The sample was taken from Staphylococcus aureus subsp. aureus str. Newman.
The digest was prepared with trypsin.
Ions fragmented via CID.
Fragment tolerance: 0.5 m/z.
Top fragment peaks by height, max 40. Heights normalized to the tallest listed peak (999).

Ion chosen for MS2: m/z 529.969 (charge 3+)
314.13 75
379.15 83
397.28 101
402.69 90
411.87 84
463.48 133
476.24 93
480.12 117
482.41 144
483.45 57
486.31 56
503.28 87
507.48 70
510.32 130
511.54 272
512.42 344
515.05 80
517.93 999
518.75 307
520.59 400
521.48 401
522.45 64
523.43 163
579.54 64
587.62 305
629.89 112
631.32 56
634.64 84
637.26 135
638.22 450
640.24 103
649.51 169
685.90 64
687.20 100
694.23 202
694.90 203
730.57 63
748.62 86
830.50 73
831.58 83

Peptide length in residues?
14 residues in total.

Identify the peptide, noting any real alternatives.
QAITNPNTVQSIK(+8)R(+10) - very high

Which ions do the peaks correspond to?
| m/z | ion |
|---|---|
| 638.22 | y11(2+) |
| 521.48 | y4 |
| 587.62 | y10(2+) |
| 694.90 | y12(2+) |
| 649.51 | y5 |
| 482.41 | y8(2+) |
| 510.32 | b5-H2O |
| 397.28 | b4-NH3 |
| 748.62 | y6 |
| 634.64 | b12(2+) |
| 411.87 | b8-H2O(2+) |
| 522.45 | y4 isotope |
| 685.90 | y12-H2O(2+) |

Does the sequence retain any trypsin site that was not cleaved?
None were missed.

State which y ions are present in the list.
y4, y5, y6, y8, y10, y11 and y12.

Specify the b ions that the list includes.
b12.

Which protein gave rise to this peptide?
Chaperone protein DnaK (dnaK, A6QHC3), residues 56 to 69.